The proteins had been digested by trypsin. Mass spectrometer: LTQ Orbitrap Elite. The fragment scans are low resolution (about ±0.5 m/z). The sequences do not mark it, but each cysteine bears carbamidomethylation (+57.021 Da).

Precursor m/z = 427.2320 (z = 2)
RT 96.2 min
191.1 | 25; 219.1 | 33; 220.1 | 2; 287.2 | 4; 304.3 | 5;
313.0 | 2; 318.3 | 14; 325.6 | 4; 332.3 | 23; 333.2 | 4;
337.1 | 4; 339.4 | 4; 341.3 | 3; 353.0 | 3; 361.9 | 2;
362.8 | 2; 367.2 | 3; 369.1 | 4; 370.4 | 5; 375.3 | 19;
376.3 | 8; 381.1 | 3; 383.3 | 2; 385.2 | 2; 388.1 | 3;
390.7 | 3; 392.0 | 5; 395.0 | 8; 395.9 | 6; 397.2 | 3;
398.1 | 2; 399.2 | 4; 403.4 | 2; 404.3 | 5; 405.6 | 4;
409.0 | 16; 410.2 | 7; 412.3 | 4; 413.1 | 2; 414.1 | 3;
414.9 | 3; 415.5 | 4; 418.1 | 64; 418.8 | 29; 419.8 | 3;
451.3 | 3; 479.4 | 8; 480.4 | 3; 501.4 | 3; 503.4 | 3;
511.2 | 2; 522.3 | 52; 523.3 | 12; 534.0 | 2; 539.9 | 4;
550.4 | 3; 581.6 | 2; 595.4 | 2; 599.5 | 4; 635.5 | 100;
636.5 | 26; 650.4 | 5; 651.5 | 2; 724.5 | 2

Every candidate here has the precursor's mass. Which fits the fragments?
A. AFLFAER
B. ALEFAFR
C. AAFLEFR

(A)
Looking at matched b and y ions, we get 10 for A, 2 for B and 3 for C.

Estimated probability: 0.98
Ions assigned: [(191.1, "a2"), (219.1, "b2"), (287.2, "y2-NH3"), (318.3, "y5 2+"), (332.3, "b3"), (375.3, "y3"), (418.1, "precursor-H2O 2+"), (479.4, "b4"), (480.4, "b4 M+1"), (522.3, "y4"), (523.3, "y4 M+1"), (550.4, "b5"), (635.5, "y5"), (636.5, "y5 M+1")]